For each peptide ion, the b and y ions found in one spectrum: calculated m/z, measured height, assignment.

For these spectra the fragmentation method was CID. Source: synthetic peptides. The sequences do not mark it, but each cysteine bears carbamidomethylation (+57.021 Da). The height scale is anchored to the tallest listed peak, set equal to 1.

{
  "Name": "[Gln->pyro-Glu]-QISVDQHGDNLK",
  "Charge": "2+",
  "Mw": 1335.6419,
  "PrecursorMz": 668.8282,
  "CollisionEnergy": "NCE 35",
  "data": {"225.123": [0.020, "b2"],"260.197": [0.050, "y2"],"312.155": [0.130, "b3"],"342.177": [0.050, "y6(2+)"],"374.240": [0.200, "y3"],"406.206": [0.140, "y7(2+)"],"411.224": [0.100, "b4"],"424.698": [0.020, "b8(2+)"],"463.720": [0.730, "y8(2+)"],"489.267": [0.080, "y4"],"513.254": [0.230, "y9(2+)"],"526.251": [0.080, "b5"],"539.233": [0.090, "b10(2+)"],"546.288": [0.550, "y5"],"556.770": [0.420, "y10(2+)"],"595.775": [0.050, "b11(2+)"],"654.309": [0.060, "b6"],"683.347": [0.560, "y6"],"791.368": [0.220, "b7"],"811.406": [0.350, "y7"],"848.390": [0.050, "b8"],"926.433": [1.000, "y8"],"963.417": [0.270, "b9"],"1025.501": [0.030, "y9"],"1077.460": [0.130, "b10"],"1190.544": [0.280, "b11"]}
}

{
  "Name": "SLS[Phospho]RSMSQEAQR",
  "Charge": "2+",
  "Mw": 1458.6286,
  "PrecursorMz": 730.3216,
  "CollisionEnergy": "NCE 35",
  "data": {"303.178": [0.040, "y2"],"359.678": [0.020, "y6(2+)"],"371.651": [0.010, "b6(2+)"],"374.215": [0.440, "y3"],"425.198": [0.020, "y7(2+)"],"468.714": [0.080, "y8(2+)"],"503.257": [0.180, "y4"],"524.223": [0.110, "b4"],"546.764": [1.000, "y9(2+)"],"579.236": [0.020, "b10(2+)"],"611.255": [0.040, "b5"],"630.264": [0.410, "y10(2+)"],"631.316": [0.140, "y5"],"686.806": [0.150, "y11(2+)"],"718.348": [0.330, "y6"],"742.295": [0.040, "b6"],"829.327": [0.050, "b7"],"849.388": [0.140, "y7"],"936.420": [0.260, "y8"],"957.386": [0.080, "b8"],"1086.429": [0.130, "b9"],"1157.466": [0.050, "b10"],"1285.524": [0.090, "b11"]}
}

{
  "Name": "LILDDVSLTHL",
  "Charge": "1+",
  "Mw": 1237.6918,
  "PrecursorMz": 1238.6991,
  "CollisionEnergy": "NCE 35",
  "data": {"455.286": [0.060, "b4"],"483.293": [0.070, "y4"],"570.325": [0.310, "y5"],"669.393": [0.160, "y6"],"756.414": [0.150, "b7"],"784.420": [0.210, "y7"],"869.498": [0.090, "b8"],"899.447": [0.120, "y8"],"970.546": [0.090, "b9"],"1012.531": [0.190, "y9"],"1107.604": [1.000, "b10"],"1125.615": [0.350, "y10"]}
}

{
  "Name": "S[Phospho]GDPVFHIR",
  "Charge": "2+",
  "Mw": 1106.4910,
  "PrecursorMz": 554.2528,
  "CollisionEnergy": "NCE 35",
  "data": {"175.119": [0.030, "y1"],"225.027": [0.030, "b2"],"288.203": [0.040, "y2"],"340.054": [0.040, "b3"],"384.729": [1.000, "y6(2+)"],"425.262": [0.220, "y3"],"437.107": [0.020, "b4"],"442.243": [0.050, "y7(2+)"],"467.197": [0.010, "b8(2+)"],"470.754": [0.130, "y8(2+)"],"536.175": [0.250, "b5"],"572.330": [0.170, "y4"],"671.399": [0.020, "y5"],"683.244": [0.020, "b6"],"768.452": [0.260, "y6"],"820.303": [0.030, "b7"],"933.387": [0.040, "b8"]}
}

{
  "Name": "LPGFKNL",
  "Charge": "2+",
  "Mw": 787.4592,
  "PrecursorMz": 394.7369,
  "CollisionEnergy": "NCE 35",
  "data": {"132.102": [0.020, "y1"],"211.144": [0.070, "b2"],"329.190": [0.020, "b6(2+)"],"338.195": [1.000, "y6(2+)"],"374.240": [0.010, "y3"],"543.329": [0.030, "b5"],"578.330": [0.220, "y5"],"657.372": [0.020, "b6"],"675.382": [0.170, "y6"]}
}

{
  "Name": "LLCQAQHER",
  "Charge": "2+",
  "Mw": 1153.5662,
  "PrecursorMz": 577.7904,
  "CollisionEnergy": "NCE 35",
  "data": {"175.119": [0.040, "y1"],"227.175": [0.050, "b2"],"304.162": [0.120, "y2"],"387.206": [0.090, "b3"],"426.213": [0.010, "b7(2+)"],"441.220": [0.250, "y3"],"464.706": [1.000, "y7(2+)"],"515.265": [0.030, "b4"],"521.248": [0.340, "y8(2+)"],"569.279": [0.450, "y4"],"586.302": [0.030, "b5"],"640.316": [0.300, "y5"],"714.360": [0.040, "b6"],"768.375": [0.280, "y6"],"851.419": [0.100, "b7"],"928.405": [0.380, "y7"],"980.462": [0.100, "b8"]}
}

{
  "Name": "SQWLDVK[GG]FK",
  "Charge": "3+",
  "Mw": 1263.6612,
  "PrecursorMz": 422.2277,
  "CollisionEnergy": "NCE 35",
  "data": {"147.113": [0.040, "y1"],"216.098": [0.320, "b2"],"268.663": [0.090, "y3(2+)"],"294.181": [0.440, "y2"],"318.197": [0.210, "y4(2+)"],"375.711": [0.120, "y5(2+)"],"402.177": [0.100, "b3"],"432.253": [0.100, "y6(2+)"],"486.251": [0.100, "b7(2+)"],"515.261": [0.080, "b4"],"525.293": [1.000, "y7(2+)"],"536.319": [0.380, "y3"],"559.785": [0.010, "b8(2+)"],"630.288": [0.240, "b5"],"635.388": [0.090, "y4"],"729.357": [0.080, "b6"],"750.414": [0.130, "y5"],"863.499": [0.010, "y6"]}
}

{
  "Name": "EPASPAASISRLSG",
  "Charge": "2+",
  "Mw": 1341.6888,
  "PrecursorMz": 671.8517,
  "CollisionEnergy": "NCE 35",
  "data": {"227.103": [0.024, "b2"],"276.155": [0.048, "y3"],"298.140": [0.048, "b3"],"385.172": [0.060, "b4"],"395.725": [0.012, "y8(2+)"],"431.243": [0.024, "y9(2+)"],"432.257": [0.143, "y4"],"479.769": [0.405, "y10(2+)"],"482.225": [0.012, "b5"],"519.289": [0.393, "y5"],"523.285": [0.179, "y11(2+)"],"534.278": [0.036, "b11(2+)"],"553.262": [0.036, "b6"],"558.804": [0.107, "y12(2+)"],"590.820": [0.131, "b12(2+)"],"607.330": [0.381, "y13(2+)"],"624.299": [0.060, "b7"],"632.373": [0.298, "y6"],"634.336": [0.202, "b13(2+)"],"711.331": [0.024, "b8"],"719.405": [0.738, "y7"],"790.442": [0.548, "y8"],"824.415": [0.036, "b9"],"861.479": [0.083, "y9"],"911.447": [0.107, "b10"],"958.532": [1.000, "y10"],"1045.564": [0.095, "y11"],"1067.548": [0.024, "b11"],"1116.601": [0.024, "y12"]}
}

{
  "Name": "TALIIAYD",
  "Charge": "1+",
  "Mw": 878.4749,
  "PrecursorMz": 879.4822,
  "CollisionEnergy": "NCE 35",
  "data": {"286.176": [0.040, "b3"],"297.108": [0.020, "y2"],"399.260": [0.110, "b4"],"481.229": [0.090, "y4"],"512.344": [0.220, "b5"],"583.381": [0.550, "b6"],"594.313": [0.040, "y5"],"707.397": [0.050, "y6"],"746.445": [1.000, "b7"]}
}

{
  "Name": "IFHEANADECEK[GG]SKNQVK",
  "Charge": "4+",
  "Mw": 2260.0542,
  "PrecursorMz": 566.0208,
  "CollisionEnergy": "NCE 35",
  "data": {"244.645": [0.020, "y4(2+)"],"261.160": [0.050, "b2"],"299.653": [0.010, "b5(2+)"],"315.854": [0.010, "y7(3+)"],"352.208": [0.030, "y6(2+)"],"356.674": [0.050, "b6(2+)"],"392.193": [0.040, "b7(2+)"],"398.219": [0.050, "b3"],"412.212": [0.070, "y9(3+)"],"449.706": [0.380, "b8(2+)"],"455.226": [0.090, "y10(3+)"],"473.277": [0.120, "y7(2+)"],"488.283": [0.080, "y4"],"493.568": [0.120, "y11(3+)"],"514.228": [0.080, "b9(2+)"],"517.247": [0.270, "y12(3+)"],"520.225": [0.020, "b12(3+)"],"527.261": [0.050, "b4"],"537.799": [0.190, "y8(2+)"],"549.235": [0.070, "b13(3+)"],"555.262": [0.140, "y13(3+)"],"578.941": [0.020, "y14(3+)"],"591.934": [0.010, "b14(3+)"],"594.243": [0.020, "b10(2+)"],"598.298": [0.060, "b5"],"616.378": [0.120, "y5"],"617.814": [0.710, "y9(2+)"],"621.955": [0.040, "y15(3+)"],"629.948": [0.020, "b15(3+)"],"658.764": [0.020, "b11(2+)"],"667.641": [1.000, "y16(3+)"],"672.634": [0.020, "b16(3+)"],"682.335": [0.490, "y10(2+)"],"703.410": [0.040, "y6"],"705.657": [0.080, "b17(3+)"],"712.341": [0.170, "b6"],"716.664": [0.280, "y17(3+)"],"739.849": [0.810, "y11(2+)"],"775.367": [0.280, "y12(2+)"],"779.833": [0.020, "b12(2+)"],"783.378": [0.100, "b7"],"823.349": [0.030, "b13(2+)"],"832.389": [0.050, "y13(2+)"],"867.907": [0.020, "y14(2+)"],"898.405": [0.080, "b8"],"932.429": [0.020, "y15(2+)"],"1027.448": [0.020, "b9"]}
}

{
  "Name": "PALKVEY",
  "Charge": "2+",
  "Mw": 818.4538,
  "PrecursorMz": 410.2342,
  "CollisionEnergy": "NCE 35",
  "data": {"169.097": [0.360, "b2"],"182.081": [0.390, "y1"],"255.176": [0.010, "b5(2+)"],"282.181": [0.230, "b3"],"311.124": [0.100, "y2"],"319.697": [0.260, "b6(2+)"],"509.345": [0.090, "b5"],"538.287": [0.150, "y4"],"638.387": [0.570, "b6"],"651.371": [1.000, "y5"],"722.408": [0.520, "y6"]}
}

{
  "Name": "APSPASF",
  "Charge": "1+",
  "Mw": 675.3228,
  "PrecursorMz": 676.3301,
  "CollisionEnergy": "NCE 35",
  "data": {"253.118": [0.090, "y2"],"256.129": [0.130, "b3"],"324.155": [0.020, "y3"],"353.182": [0.050, "b4"],"421.208": [1.000, "y4"],"424.219": [0.120, "b5"],"508.240": [0.320, "y5"],"511.251": [0.260, "b6"],"605.293": [0.100, "y6"]}
}